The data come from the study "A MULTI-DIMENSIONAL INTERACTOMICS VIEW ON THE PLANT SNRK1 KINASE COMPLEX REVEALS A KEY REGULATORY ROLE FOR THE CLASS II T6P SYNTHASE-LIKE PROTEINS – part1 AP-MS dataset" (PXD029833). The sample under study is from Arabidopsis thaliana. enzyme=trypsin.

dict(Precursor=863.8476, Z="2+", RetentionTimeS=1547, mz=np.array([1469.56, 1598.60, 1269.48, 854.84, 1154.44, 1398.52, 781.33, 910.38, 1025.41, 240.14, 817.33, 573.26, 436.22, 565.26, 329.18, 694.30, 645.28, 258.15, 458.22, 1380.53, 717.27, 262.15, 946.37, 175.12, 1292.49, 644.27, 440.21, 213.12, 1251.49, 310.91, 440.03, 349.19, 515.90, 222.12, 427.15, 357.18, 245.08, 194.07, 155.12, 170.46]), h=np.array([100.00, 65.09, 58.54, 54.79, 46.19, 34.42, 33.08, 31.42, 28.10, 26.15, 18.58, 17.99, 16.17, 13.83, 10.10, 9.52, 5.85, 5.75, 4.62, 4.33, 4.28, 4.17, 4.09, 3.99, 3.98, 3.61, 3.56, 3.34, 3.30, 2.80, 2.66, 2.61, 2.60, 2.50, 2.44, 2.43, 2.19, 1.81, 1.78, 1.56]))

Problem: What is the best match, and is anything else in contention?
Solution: KEAEDEDESEESSSR
ID confidence: 0.99
Close rivals: -

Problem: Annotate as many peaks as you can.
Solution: 175.12 [y1]; 262.15 [y2]; 349.19 [y3]; 436.22 [y4]; 565.26 [y5]; 694.30 [y6]; 781.33 [y7]; 910.38 [y8]; 1025.41 [y9]; 1154.44 [y10]; 1269.48 [y11]; 1398.52 [y12]; 1469.56 [y13]; 1598.60 [y14]; 258.15 [b2]; 329.18 [b3]; 458.22 [b4]; 573.26 [b5]; 817.33 [b7]; 946.37 [b8]; 240.14 [b2-H2O]; 440.21 [b4-H2O]; 854.84 [parent-H2O(2+)]; 245.08 [int ED]